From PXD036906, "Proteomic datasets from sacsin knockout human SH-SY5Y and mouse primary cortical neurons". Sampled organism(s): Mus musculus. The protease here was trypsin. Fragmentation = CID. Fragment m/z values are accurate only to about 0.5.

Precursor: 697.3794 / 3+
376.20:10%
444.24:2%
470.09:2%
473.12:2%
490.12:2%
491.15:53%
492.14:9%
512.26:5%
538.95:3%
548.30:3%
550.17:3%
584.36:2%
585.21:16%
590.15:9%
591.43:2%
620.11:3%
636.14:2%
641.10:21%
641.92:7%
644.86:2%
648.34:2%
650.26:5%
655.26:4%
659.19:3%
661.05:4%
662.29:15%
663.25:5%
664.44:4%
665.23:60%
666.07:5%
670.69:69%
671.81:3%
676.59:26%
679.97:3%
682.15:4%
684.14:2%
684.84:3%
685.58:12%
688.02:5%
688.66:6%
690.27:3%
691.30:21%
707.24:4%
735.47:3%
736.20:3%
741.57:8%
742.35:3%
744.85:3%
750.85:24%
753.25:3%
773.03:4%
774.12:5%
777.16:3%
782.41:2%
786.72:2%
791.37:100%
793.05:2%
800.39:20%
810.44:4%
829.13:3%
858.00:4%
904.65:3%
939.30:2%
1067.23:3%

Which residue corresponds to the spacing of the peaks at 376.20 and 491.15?
The separation is 114.95, consistent with aspartate (D) at residue mass 115.03.

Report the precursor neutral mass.
2089.116 Da, i.e. (m/z − 1.00728) × 3.

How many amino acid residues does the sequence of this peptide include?
The peptide has 14 residues.

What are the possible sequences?
[+229.1629]-ELLPQEC[+57.0215]SINSVDK[+229.1629] - confident

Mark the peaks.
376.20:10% [y1]
444.24:2% [n/a]
470.09:2% [n/a]
473.12:2% [y2-H2O]
490.12:2% [n/a]
491.15:53% [y2]
492.14:9% [y2 13C]
512.26:5% [n/a]
538.95:3% [n/a]
548.30:3% [n/a]
550.17:3% [b7(2+)]
584.36:2% [n/a]
585.21:16% [b3]
590.15:9% [y3]
591.43:2% [n/a]
620.11:3% [n/a]
636.14:2% [n/a]
641.10:21% [y9(2+) or b9-H2O(2+)]
641.92:7% [n/a]
644.86:2% [n/a]
648.34:2% [n/a]
650.26:5% [b9(2+)]
655.26:4% [n/a]
659.19:3% [n/a]
661.05:4% [n/a]
662.29:15% [n/a]
663.25:5% [n/a]
664.44:4% [n/a]
665.23:60% [n/a]
666.07:5% [n/a]
670.69:69% [n/a]
671.81:3% [n/a]
676.59:26% [n/a]
679.97:3% [n/a]
682.15:4% [n/a]
684.14:2% [n/a]
684.84:3% [n/a]
685.58:12% [n/a]
688.02:5% [n/a]
688.66:6% [n/a]
690.27:3% [n/a]
691.30:21% [precursor-H2O(3+)]
707.24:4% [b10(2+)]
735.47:3% [n/a]
736.20:3% [n/a]
741.57:8% [n/a]
742.35:3% [n/a]
744.85:3% [n/a]
750.85:24% [b11(2+)]
753.25:3% [y11(2+)]
773.03:4% [n/a]
774.12:5% [n/a]
777.16:3% [n/a]
782.41:2% [n/a]
786.72:2% [n/a]
791.37:100% [y5]
793.05:2% [n/a]
800.39:20% [b12(2+)]
810.44:4% [b5]
829.13:3% [n/a]
858.00:4% [n/a]
904.65:3% [n/a]
939.30:2% [n/a]
1067.23:3% [n/a]

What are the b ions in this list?
b3, b5, b7, b9, b10, b11 and b12.

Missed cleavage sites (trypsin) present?
No missed cleavages.

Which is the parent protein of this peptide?
tRNA (cytidine(32)/guanosine(34)-2'-O)-methyltransferase (Ftsj1, Q8CBC7), residues 289 to 302.

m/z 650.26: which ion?
The ion b9(2+) gives the peak at m/z 650.26; it corresponds to the first 9 residues (ELLPQECSI), charge 2+.